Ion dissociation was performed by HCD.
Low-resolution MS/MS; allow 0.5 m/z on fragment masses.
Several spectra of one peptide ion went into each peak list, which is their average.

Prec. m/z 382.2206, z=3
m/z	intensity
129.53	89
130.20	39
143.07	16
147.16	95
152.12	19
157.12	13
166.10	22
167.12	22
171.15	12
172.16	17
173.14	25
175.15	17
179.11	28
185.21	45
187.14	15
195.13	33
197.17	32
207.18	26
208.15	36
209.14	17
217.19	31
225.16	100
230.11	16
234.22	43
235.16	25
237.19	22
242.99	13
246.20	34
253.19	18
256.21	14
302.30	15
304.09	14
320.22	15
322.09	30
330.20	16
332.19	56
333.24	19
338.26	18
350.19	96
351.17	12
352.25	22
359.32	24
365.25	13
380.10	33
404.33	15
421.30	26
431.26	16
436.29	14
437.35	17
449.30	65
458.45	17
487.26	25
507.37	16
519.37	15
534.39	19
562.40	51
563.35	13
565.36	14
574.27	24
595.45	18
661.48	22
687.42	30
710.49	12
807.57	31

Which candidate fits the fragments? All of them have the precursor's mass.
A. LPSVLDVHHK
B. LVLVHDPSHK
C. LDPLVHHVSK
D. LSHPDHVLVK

D fits best. b and y ions matched: 4 for A, 5 for B, 8 for C and 11 for D.

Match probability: 99%
Assigned peaks:
147.16 → y1
246.20 → y2
807.57 → y7
687.42 → b6
173.14 → a2
359.32 → y3
595.45 → y5
338.26 → b3
458.45 → y4
404.33 → y7++
320.22 → b3-H2O
710.49 → y6